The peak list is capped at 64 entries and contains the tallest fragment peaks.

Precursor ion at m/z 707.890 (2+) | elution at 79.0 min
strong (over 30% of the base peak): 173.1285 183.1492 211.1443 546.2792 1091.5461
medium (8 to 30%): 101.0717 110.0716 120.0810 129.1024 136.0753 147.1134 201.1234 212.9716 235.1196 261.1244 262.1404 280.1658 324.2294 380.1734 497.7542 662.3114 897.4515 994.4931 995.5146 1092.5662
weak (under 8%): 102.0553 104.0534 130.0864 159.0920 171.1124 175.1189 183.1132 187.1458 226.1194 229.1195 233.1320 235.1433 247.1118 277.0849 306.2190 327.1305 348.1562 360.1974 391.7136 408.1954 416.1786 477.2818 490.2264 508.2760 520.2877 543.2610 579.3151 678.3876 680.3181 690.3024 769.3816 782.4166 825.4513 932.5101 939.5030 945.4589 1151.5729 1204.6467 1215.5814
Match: LPLPPGAFSGLW[Dioxidation]K
Estimated probability: 85%
Other contenders: none of these - 15%
Mods: dioxidation on W12
Cleavages seen: 6 of 12
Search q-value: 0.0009
Source protein: Acyl-CoA synthetase short-chain family member 3, mitochondrial (ACSS3, A7MB45)
Taxon: Bos taurus
Residues whose order the peaks leave open: L1-P2, G6-A7, F8-W12
Assigned peaks:
  120.0810 F immonium
  129.1024 y1-H2O
  130.0864 y1-NH3
  147.1134 y1
  159.0920 W immonium
  171.1124 int GL
  183.1492 a2
  211.1443 b2
  226.1194 int PGA
  306.2190 b3-H2O
  324.2294 b3
  348.1562 y2-NH3
  497.7542 y9++
  546.2792 y10++
  769.3816 y6
  897.4515 y8
  994.4931 y9
  1091.5461 y10
  1204.6467 y11

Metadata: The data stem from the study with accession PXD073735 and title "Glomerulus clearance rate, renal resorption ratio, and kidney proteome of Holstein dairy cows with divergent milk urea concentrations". The sample material stems from Bos taurus. Recorded for this sample: strain: German Holstein; material: kidney cortex and medulla; medium: total mixed ration, 15% crude protein. The sample was digested using trypsin. Instrument used: Q Exactive HF.